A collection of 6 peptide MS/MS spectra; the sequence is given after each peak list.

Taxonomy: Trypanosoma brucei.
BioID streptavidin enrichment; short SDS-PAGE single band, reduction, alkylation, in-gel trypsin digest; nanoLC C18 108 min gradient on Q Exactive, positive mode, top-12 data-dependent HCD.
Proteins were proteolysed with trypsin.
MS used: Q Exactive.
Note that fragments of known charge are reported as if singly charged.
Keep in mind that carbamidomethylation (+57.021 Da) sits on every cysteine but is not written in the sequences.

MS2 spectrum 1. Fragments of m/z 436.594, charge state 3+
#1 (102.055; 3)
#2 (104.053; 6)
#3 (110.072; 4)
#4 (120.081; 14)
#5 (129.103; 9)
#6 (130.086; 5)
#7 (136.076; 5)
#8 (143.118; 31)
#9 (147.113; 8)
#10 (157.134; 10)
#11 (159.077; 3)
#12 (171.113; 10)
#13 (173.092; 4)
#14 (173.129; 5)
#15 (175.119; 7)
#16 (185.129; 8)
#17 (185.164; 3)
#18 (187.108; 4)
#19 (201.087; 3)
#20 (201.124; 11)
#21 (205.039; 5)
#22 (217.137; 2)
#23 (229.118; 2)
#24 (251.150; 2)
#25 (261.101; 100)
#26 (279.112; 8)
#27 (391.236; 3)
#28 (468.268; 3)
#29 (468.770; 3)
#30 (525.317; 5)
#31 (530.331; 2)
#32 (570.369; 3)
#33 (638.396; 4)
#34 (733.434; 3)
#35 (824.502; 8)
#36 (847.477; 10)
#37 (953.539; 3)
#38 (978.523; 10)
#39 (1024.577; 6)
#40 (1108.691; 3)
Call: AVLAESVLHLQK
Estimated probability: 0.99
Theoretical neutral mass: 1306.7609 Da
Explained intensity: 30%
Backbone bonds with an ion: 7 of 11
Measured neutral mass: 1306.760 Da
Interpreted peaks: 102.06 E immonium | 110.07 H immonium | 129.10 y1-H2O | 130.09 y1-NH3 | 143.12 a2 | 147.11 y1 | 171.11 b2 | 468.27 y8-H2O^2 | 468.77 y8-H2O^2 M+1 | 525.32 y4 | 638.40 y5 | 824.50 y7 | 953.54 y8 | 1024.58 y9

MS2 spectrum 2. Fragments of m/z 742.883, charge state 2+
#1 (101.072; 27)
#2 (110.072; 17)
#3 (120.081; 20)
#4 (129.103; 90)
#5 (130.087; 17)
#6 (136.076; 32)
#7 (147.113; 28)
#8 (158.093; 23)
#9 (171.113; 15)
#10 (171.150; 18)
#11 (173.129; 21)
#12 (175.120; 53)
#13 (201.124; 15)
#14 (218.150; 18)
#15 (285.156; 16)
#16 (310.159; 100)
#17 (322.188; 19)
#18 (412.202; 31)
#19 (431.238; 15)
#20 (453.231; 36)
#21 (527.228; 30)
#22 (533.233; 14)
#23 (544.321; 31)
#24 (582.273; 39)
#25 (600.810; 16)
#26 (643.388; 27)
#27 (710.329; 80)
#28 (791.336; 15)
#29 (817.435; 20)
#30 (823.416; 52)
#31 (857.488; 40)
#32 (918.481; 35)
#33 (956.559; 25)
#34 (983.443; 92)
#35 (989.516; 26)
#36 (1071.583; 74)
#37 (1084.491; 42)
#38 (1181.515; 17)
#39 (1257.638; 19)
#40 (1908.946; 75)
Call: INGPNATDLLEEAK
Estimated probability: 0.99
Theoretical neutral mass: 1483.7518 Da
Explained intensity: 22%
Backbone bonds with an ion: 7 of 13
Measured neutral mass: 1483.751 Da
Interpreted peaks: 129.10 y1-H2O | 130.09 y1-NH3 | 147.11 y1 | 201.12 y2-NH3 | 218.15 y2 | 285.16 b3 | 600.81 y11^2 | 817.44 y7 | 918.48 y8 | 989.52 y9 | 1257.64 y12

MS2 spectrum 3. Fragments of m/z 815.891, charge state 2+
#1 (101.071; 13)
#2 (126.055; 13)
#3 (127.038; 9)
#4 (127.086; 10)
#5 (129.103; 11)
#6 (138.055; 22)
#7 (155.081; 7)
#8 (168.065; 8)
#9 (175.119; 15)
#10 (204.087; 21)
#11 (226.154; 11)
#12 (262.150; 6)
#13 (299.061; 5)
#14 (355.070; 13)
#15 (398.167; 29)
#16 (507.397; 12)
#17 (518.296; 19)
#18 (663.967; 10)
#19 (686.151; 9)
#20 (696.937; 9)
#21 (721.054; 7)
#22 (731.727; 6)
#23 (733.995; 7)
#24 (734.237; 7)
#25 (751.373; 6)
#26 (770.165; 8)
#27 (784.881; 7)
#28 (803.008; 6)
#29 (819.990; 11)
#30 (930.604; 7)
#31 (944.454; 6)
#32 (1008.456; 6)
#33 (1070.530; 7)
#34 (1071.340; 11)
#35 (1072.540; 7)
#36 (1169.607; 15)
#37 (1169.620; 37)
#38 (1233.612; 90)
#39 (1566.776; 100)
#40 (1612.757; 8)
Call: GPQDPKEM[Oxidation]VDTLER
Estimated probability: 0.90
Theoretical neutral mass: 1629.7668 Da
Explained intensity: 37%
Backbone bonds with an ion: 5 of 13
Measured neutral mass: 1629.767 Da
Interpreted peaks: 101.07 Q immonium | 127.09 a2 | 155.08 b2 | 175.12 y1 | 398.17 b4 | 518.30 y4 | 1008.46 y8 | 1169.62 y10-CH4SO | 1233.61 y10

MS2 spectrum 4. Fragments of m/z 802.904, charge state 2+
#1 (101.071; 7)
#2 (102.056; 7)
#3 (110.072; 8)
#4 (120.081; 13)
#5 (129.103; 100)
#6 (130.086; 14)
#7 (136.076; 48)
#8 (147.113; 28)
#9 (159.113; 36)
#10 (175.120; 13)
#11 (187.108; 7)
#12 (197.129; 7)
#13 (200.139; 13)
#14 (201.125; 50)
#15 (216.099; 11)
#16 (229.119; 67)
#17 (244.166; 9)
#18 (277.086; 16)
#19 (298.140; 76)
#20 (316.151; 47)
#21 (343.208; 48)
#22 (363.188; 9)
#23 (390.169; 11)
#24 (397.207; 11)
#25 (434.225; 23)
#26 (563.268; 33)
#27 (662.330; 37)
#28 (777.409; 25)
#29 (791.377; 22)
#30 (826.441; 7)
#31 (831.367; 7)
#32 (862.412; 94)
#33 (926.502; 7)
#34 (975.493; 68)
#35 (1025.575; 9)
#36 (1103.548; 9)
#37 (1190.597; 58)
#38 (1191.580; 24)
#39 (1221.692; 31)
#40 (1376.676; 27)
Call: VESVSQLAEVEASEK
Estimated probability: 0.99
Theoretical neutral mass: 1603.7941 Da
Explained intensity: 74%
Backbone bonds with an ion: 12 of 14
Measured neutral mass: 1603.793 Da
Interpreted peaks: 101.07 Q immonium | 102.06 E immonium | 129.10 y1-H2O | 130.09 y1-NH3 | 147.11 y1 | 159.11 int. SV-CO | 187.11 int. SV | 201.13 a2 | 216.10 int. SQ | 229.12 b2 | 298.14 b3-H2O | 316.15 b3 | 363.19 y3 | 397.21 b4-H2O | 434.23 y4 | 563.27 y5 | 662.33 y6 | 791.38 y7 | 862.41 y8 | 975.49 y9 | 1103.55 y10 | 1190.60 y11 | 1376.68 y13

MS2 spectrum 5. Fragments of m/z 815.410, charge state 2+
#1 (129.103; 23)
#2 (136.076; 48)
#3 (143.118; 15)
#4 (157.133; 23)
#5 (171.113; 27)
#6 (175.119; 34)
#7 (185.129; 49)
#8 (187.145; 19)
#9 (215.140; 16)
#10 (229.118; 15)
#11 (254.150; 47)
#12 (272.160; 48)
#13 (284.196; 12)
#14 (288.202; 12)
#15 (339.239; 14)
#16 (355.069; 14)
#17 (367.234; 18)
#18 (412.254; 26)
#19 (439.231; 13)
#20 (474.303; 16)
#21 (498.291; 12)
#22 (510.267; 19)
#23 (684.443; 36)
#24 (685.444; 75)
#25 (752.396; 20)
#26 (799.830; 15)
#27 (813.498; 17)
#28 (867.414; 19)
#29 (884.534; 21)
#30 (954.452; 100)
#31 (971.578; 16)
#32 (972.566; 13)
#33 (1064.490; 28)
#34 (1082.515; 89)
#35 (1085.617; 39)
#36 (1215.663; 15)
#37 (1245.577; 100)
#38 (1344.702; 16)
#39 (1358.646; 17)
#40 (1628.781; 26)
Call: VATLYQSDELATYR
Estimated probability: 0.99
Theoretical neutral mass: 1628.8046 Da
Explained intensity: 63%
Backbone bonds with an ion: 10 of 13
Measured neutral mass: 1628.805 Da
Interpreted peaks: 136.08 Y immonium | 143.12 a2 | 157.13 int. LA-CO | 171.11 b2 | 175.12 y1 | 185.13 int. LA | 187.15 int. TL-CO | 215.14 int. TL | 254.15 b3-H2O | 272.16 b3 | 367.23 b4-H2O | 439.23 y3 | 510.27 y4 | 752.40 y6 | 867.41 y7 | 954.45 y8 | 1064.49 y9-H2O | 1082.52 y9 | 1245.58 y10 | 1358.65 y11

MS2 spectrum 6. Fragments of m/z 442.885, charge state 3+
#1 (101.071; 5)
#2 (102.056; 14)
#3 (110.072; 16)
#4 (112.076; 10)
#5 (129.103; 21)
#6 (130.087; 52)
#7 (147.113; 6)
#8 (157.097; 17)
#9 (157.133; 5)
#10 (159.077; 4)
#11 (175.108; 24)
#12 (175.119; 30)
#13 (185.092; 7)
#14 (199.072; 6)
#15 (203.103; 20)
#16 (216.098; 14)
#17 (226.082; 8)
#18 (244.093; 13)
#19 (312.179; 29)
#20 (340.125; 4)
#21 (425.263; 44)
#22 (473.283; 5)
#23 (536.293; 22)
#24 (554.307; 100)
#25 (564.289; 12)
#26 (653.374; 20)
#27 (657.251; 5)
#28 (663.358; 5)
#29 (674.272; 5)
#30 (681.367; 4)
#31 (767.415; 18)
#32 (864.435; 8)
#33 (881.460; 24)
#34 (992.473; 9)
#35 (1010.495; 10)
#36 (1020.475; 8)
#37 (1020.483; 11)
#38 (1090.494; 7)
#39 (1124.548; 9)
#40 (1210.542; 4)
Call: TTNENNVELHR
Estimated probability: 0.99
Theoretical neutral mass: 1325.6324 Da
Explained intensity: 70%
Backbone bonds with an ion: 9 of 10
Measured neutral mass: 1325.633 Da
Interpreted peaks: 102.06 E immonium | 110.07 H immonium | 175.11 a2 | 175.12 y1 | 185.09 b2-H2O | 203.10 b2 | 216.10 int. TN | 226.08 int. NE-H2O | 244.09 int. NE | 312.18 y2 | 425.26 y3 | 536.29 y4-H2O | 554.31 y4 | 653.37 y5 | 657.25 b6-NH3 | 674.27 b6 | 767.42 y6 | 864.44 y7-NH3 | 881.46 y7 | 1010.50 y8 | 1124.55 y9